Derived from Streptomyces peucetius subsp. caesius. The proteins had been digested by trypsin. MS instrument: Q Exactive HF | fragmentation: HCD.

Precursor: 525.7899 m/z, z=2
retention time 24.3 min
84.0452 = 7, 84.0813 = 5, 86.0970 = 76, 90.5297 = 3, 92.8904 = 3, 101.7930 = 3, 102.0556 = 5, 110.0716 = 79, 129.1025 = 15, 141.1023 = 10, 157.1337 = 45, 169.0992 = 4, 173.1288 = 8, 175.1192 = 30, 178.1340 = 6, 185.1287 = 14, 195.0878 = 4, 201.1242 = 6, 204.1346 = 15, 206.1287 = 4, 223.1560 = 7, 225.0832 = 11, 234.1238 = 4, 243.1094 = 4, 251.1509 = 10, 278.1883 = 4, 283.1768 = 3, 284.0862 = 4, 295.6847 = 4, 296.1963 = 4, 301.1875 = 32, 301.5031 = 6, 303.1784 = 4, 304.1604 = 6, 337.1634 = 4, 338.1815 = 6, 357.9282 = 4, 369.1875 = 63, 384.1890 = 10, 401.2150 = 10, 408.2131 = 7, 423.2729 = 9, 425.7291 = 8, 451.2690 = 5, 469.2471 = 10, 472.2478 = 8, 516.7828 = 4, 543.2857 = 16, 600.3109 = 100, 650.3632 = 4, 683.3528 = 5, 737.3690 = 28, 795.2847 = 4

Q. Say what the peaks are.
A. 84.05 [imm E-H2O], 86.10 [imm L/I], 102.06 [imm E], 110.07 [imm H], 141.10 [internal-AP-CO], 169.10 [internal-AP], 173.13 [a2], 175.12 [y1], 195.09 [internal-HG], 201.12 [b2], 223.16 [internal-LH-CO], 251.15 [internal-LH], 296.20 [b3-H2O], 304.16 [y2], 337.16 [internal-HGAA], 338.18 [internal-SLH], 369.19 [y7++], 384.19 [y3-NH3], 401.22 [y3], 423.27 [a4], 425.73 [y8++], 451.27 [b4], 469.25 [y9++], 472.25 [y4], 516.78 [parent-H2O++], 543.29 [y5], 600.31 [y6], 650.36 [b7], 737.37 [y7]

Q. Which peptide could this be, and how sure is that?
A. LSLHGAAPER
Probability correct: 99%
Competing matches: -

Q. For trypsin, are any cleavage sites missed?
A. Missed cleavages: none.

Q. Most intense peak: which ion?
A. Ion y6 is the peak at m/z 600.3109: the last 6 residues (GAAPER), charge 1+.